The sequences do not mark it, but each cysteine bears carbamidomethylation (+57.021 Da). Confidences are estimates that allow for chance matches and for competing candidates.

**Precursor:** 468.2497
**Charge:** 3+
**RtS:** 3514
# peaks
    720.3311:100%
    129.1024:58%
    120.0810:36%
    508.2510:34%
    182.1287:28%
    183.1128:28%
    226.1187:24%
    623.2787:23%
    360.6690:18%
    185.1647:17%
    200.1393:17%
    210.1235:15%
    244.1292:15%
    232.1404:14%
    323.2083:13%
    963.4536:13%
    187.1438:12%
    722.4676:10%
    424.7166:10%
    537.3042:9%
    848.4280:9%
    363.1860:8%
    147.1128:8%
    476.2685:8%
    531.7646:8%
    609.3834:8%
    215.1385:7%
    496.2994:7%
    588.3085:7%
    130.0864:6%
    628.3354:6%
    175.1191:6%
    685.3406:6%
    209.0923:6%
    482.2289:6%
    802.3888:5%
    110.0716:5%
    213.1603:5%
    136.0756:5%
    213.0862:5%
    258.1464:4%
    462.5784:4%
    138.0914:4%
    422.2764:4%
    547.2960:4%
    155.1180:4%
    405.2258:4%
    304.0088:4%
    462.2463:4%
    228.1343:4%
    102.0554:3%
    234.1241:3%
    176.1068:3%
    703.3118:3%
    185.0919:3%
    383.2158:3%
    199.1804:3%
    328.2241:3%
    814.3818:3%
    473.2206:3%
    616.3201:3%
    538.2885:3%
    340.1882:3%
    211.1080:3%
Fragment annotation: y6+ = 720.33, Imm-F = 120.08, y4+ = 508.25, y5+ = 623.28, y6++ = 360.67, int. VL-CO = 185.16, a2+ = 200.14, b2-H2O+ = 210.12, int. DK = 244.13, y2+ = 232.14, b3-H2O+ = 323.21, y8+ = 963.45, y7++ = 424.72, b5-H2O+ = 537.30, y7+ = 848.43, y9++ = 531.76, y10++ = 588.31, y1+ = 175.12, y8++ = 482.23, int. VL = 213.16, int. PD = 213.09, precursor-NH3+++ = 462.58, b4-H2O+ = 422.28, precursor-H2O+++ = 462.25, b2+ = 228.13, Imm-E = 102.06, y6-NH3+ = 703.31, int. PD-CO = 185.09, y8-H2O++ = 473.22, b5-NH3+ = 538.29, b2-NH3+ = 211.11
Peptide: QVLVDKPDFEGR (prob. 99%)
Modifications: none
Chemical formula: C62H99N17O20
Calculated mass: 1401.7252 Da
Explained intensity: 58%
Cleavages seen: 9 of 11

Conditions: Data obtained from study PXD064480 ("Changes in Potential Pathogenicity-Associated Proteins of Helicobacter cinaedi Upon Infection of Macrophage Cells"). Sample origin: Helicobacter cinaedi CCUG 18818 = ATCC BAA-847. Recorded for this sample: strain: ATCC BAA-847. Digestion was done with trypsin. Acquired on Q Exactive HF.